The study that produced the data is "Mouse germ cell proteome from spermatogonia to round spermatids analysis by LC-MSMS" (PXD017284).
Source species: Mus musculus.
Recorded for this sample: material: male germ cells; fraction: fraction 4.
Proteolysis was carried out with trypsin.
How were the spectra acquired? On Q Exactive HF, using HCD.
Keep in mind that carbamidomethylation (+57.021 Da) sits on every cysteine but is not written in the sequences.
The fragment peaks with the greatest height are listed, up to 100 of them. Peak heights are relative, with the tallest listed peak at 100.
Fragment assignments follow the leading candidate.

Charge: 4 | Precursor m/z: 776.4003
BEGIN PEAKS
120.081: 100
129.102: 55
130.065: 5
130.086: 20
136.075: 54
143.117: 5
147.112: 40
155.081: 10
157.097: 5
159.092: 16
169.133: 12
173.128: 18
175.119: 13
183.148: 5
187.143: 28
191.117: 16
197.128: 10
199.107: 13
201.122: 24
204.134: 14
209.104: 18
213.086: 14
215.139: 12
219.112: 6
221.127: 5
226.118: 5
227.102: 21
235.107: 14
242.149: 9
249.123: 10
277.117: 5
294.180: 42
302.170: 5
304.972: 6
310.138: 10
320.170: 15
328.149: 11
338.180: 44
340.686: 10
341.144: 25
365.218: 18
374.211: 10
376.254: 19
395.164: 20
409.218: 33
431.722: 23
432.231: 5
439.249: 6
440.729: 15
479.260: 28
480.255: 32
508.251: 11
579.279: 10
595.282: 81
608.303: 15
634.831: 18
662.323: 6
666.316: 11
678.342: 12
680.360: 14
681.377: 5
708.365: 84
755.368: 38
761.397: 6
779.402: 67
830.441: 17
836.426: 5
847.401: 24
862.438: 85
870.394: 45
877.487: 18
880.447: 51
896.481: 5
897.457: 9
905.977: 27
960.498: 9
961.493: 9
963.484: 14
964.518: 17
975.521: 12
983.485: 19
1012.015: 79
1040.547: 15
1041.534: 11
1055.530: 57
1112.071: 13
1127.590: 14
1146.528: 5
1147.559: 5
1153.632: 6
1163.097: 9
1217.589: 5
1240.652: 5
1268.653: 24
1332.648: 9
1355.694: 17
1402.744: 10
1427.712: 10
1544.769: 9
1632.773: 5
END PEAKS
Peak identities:
mz,ion
147.112,y1+
294.180,y2+
365.218,y3+
479.260,y4+
608.303,y5+
755.368,y6+
870.394,y7+
983.485,y8+
1146.528,y9+
1217.589,y10+
1427.712,y12+
905.977,y15++
963.484,y16++
1012.015,y17++
1055.530,y18++
1112.071,y19++
201.122,b2+
338.180,b3+
409.218,b4+
480.255,b5+
595.282,b6+
708.365,b7+
779.402,b8+
880.447,b9+
440.729,b9++
129.102,y1-H2O+
130.086,y1-NH3+
897.457,y15-NH3++
320.170,b3-H2O+
761.397,b8-H2O+
862.438,b9-H2O+
431.722,b9-H2O++
975.521,b10-H2O+
173.128,a2+
187.143,internal TI-CO
191.117,internal AF-CO
197.128,internal TI-H2O
209.104,internal HA
213.086,internal PD
215.139,internal TI
219.112,internal AF
235.107,internal AY
249.123,internal FE-CO
277.117,internal FE
302.170,internal TIS
341.144,internal PDQ
395.164,internal HAAD
120.081,F immonium
136.075,Y immonium
Peptide: SLHAADIATISPDQVRPIAYIDFENAFK
Match confidence: near certain
Elemental formula: C141H216N36O43 | Monoisotopic mass: 3101.5822 Da | Error: -3.3 ppm | Share of listed intensity explained: 73% | Backbone bonds with an ion: 23 of 27 | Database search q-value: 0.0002 | Protein match: Fidgetin-like protein 1 (Fignl1, Q8BPY9) | Location: 631-658 | Measured neutral mass: 3101.572 Da | Order not fixed by the main ion series: S1-L2, Q14-R16, P17-I18